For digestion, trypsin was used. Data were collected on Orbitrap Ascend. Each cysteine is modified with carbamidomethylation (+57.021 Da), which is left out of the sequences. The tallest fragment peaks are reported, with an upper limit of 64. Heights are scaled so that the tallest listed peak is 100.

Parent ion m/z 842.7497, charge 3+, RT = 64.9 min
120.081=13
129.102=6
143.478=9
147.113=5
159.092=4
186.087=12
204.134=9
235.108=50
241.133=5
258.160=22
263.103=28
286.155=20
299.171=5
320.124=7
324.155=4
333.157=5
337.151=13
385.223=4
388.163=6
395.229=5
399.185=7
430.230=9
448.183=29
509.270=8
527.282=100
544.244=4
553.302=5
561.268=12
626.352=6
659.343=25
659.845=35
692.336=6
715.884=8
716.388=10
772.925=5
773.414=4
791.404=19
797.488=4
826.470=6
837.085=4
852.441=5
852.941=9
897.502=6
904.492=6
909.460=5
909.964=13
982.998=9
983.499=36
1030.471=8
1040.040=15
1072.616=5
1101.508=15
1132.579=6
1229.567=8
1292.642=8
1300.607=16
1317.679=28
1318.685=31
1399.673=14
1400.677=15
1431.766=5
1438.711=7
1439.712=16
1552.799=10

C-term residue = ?
Lysine, symbol K.

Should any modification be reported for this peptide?
Yes, as follows: deamidation on N7.

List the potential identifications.
DFGQIFN(+0.98)CLLPDAHASLVPPEGK
Match confidence: 90%
Alternatives: none

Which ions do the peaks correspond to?
ion	m/z
y1	147.113
y2	204.134
y4	430.230
y5	527.282
y6	626.352
y8	826.470
y9	897.502
y11++	553.302
y13	1317.679
y13++	659.343
y14++	715.884
y16++	852.441
y17++	909.964
y18++	983.499
y19++	1040.040
y21++	1132.579
b2	263.103
b3	320.124
b4	448.183
b5	561.268
y1-H2O	129.102
y5-H2O	509.270
b5-NH3	544.244
a2	235.108
int GQ	186.087
int GQI	299.171
int PPE	324.155
int FGQ	333.157
imm F	120.081
y13++ isotope	659.845
y14++ isotope	716.388
y16++ isotope	852.941
y13 isotope	1318.685

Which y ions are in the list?
y1, y2, y4, y5, y6, y8, y9, y11, y13, y14, y16, y17, y18, y19 and y21.